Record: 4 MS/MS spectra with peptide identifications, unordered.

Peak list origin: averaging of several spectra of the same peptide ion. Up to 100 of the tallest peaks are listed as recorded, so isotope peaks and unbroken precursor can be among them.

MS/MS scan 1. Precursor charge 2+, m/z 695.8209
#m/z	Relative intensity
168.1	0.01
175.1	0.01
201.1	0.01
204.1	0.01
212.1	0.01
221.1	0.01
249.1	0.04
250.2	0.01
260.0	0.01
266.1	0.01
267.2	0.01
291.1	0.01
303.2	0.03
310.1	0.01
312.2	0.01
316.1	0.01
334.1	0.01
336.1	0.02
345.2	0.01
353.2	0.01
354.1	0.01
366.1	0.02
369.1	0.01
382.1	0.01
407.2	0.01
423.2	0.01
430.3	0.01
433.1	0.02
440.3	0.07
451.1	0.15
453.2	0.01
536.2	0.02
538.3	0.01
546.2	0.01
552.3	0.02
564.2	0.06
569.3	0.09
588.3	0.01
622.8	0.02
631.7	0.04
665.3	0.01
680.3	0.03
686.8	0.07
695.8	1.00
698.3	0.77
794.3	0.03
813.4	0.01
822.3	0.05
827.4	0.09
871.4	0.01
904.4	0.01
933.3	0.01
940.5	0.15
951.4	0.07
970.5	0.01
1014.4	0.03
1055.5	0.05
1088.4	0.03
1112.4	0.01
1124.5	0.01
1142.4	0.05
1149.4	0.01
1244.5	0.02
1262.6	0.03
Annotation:
303.2	y2
440.3	y3
569.3	y4
698.3	y5
827.4	y6
940.5	y7
1055.5	y8
1142.4	y9
249.1	b2
336.1	b3
451.1	b4
564.2	b5
822.3	b7
951.4	b8
1088.4	b9
1244.5	b10
622.8	b10++
552.3	y4-NH3
680.3	y5-H2O
1262.6	y10-NH3
433.1	b4-H2O
536.2	a5
794.3	a7
686.8	prec-H2O++
Hits:
1. Q[-17.0265]HSDLEEEHRK (0.99)
Taxon: Rattus norvegicus
Order taken from the database: Q1-H2

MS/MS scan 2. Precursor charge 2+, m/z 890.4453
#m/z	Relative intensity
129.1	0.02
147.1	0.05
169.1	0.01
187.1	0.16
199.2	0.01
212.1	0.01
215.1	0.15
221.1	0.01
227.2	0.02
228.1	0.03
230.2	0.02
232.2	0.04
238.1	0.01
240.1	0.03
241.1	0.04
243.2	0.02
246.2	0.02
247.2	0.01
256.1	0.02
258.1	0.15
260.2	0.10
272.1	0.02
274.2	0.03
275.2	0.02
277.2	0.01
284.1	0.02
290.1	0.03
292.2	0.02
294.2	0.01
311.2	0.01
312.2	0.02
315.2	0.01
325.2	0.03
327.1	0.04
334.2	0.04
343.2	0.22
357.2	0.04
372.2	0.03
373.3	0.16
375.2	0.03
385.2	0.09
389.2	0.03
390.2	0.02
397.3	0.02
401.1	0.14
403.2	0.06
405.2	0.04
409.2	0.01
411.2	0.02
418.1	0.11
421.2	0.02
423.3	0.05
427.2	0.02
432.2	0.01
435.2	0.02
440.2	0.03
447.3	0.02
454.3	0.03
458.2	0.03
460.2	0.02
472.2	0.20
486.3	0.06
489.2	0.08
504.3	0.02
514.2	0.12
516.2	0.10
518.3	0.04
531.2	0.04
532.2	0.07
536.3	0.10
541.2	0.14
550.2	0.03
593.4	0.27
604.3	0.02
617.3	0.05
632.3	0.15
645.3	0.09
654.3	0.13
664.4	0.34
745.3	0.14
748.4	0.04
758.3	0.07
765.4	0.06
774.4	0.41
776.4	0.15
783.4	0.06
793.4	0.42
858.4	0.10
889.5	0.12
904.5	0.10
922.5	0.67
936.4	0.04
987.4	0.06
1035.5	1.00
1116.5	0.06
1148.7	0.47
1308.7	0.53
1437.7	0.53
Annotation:
147.1	y1
260.2	y2
373.3	y3
536.3	y4
593.4	y5
664.4	y6
793.4	y7
397.3	y7++
922.5	y8
1035.5	y9
1148.7	y10
1308.7	y11
1437.7	y12
783.4	y13++
215.1	b2
343.2	b3
472.2	b4
632.3	b5
745.3	b6
858.4	b7
987.4	b8
1116.5	b9
129.1	y1-H2O
776.4	y7-NH3
904.5	y8-H2O
774.4	y13-H2O++
325.2	b3-H2O
454.3	b4-H2O
187.1	a2
315.2	a3
604.3	a5
Hits:
1. DVQEC[+57.0215]ILEEAGYLIK (0.99)
Taxon: Rattus norvegicus
Order taken from the database: D1-V2

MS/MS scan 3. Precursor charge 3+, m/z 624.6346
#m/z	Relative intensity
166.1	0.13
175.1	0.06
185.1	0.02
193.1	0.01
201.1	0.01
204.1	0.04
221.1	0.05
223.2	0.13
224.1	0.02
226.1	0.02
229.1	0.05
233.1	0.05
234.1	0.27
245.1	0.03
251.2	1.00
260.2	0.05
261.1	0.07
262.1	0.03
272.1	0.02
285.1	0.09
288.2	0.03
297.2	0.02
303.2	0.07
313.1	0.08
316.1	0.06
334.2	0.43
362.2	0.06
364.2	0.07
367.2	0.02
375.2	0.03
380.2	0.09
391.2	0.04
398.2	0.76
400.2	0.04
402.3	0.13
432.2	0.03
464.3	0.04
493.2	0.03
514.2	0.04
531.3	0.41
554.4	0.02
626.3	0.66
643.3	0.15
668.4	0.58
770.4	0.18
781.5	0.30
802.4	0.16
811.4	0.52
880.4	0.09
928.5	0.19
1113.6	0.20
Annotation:
175.1	y1
303.2	y2
402.3	y3
531.3	y4
668.4	y5
781.5	y6
391.2	y6++
928.5	y7
334.2	y8+++
1113.6	y9
811.4	y13++
880.4	y14++
251.2	b2
398.2	b3
285.1	y2-H2O
514.2	y4-NH3
802.4	y13-H2O++
233.1	b2-H2O
234.1	b2-NH3
223.2	a2
380.2	b3-H2O or b6++
Hits:
1. IHM[+15.9949]PYTNAM[+15.9949]IHEVQR (0.99)
Taxon: Rattus norvegicus
Order taken from the database: P4-T6

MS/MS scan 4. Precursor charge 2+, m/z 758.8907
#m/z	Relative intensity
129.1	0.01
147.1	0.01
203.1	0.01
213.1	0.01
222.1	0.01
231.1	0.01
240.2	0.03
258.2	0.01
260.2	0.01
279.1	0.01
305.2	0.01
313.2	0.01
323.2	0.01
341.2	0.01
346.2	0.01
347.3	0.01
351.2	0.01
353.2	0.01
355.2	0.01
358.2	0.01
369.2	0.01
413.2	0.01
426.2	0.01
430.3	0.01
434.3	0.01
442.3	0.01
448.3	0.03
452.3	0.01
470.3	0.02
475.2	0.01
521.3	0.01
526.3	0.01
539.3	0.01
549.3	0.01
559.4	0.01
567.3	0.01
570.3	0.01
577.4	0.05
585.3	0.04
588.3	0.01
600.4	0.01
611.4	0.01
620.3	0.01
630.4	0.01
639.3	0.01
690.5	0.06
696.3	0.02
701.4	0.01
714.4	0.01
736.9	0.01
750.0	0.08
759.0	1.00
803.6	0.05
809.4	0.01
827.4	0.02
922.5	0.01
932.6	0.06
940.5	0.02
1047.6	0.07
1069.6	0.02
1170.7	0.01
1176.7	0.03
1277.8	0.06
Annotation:
147.1	y1
260.2	y2
347.3	y3
448.3	y4
577.4	y5
690.5	y6
803.6	y7
932.6	y8
1047.6	y9
1176.7	y10
1277.8	y11
639.3	y11++
240.2	b2
341.2	b3
470.3	b4
585.3	b5
714.4	b6
827.4	b7
940.5	b8
1069.6	b9
1170.7	b10
129.1	y1-H2O
430.3	y4-H2O
559.4	y5-H2O
630.4	y11-H2O++
222.1	b2-H2O
323.2	b3-H2O
452.3	b4-H2O
567.3	b5-H2O
696.3	b6-H2O
809.4	b7-H2O
922.5	b8-H2O
313.2	a3
442.3	a4
750.0	prec-H2O++
Hits:
1. Q[-17.0265]KTEDELLETSLK (0.99)
Taxon: Rattus norvegicus
Order taken from the database: Q1-K2

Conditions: Origin (species): Rattus norvegicus. Spectra were acquired by CID fragmentation. Fragment tolerance: 0.5 m/z.